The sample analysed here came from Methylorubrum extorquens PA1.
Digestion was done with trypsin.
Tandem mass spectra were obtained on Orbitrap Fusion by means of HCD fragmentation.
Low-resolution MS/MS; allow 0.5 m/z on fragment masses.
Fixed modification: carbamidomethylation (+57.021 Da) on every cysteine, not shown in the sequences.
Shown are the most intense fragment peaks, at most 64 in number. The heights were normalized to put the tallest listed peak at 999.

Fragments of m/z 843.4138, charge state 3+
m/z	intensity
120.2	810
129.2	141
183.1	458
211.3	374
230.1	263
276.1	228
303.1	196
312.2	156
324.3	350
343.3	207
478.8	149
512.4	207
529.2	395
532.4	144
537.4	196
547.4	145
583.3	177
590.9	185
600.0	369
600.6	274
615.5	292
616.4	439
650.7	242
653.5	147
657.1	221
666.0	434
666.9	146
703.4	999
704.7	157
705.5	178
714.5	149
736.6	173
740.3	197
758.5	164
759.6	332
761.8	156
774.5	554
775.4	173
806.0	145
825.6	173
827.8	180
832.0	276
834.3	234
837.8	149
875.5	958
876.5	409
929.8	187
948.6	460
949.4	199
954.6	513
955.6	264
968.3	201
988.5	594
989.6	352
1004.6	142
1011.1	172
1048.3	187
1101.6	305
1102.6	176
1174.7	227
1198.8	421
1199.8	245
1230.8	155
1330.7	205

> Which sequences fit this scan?
MREGGFFEFQTPILTASSPEGAR
Conf.: near certain

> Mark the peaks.
303.1: y3; 529.2: y5; 616.4: y6; 703.4: y7; 774.5: y8; 875.5: y9; 988.5: y10; 1198.8: y12; 600.0: y12++; 650.7: y13++; 825.6: b7; 954.6: b8; 615.5: b10++; 1330.7: b11; 666.0: b11++; 827.8: b14++; 512.4: y5-NH3; 657.1: b11-H2O++; 705.5: b12-H2O++ or y14-H2O++; 714.5: y14++ or b12++; 1101.6: b9 or y11; 837.8: precursor-H2O+++; 120.2: immonium F; 775.4: y8 M+1; 876.5: y9 M+1; 955.6: b8 M+1; 989.6: y10 M+1; 1199.8: y12 M+1

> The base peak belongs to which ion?
Identity of m/z 703.4: y7 - the last 7 residues (SSPEGAR), charge 1+.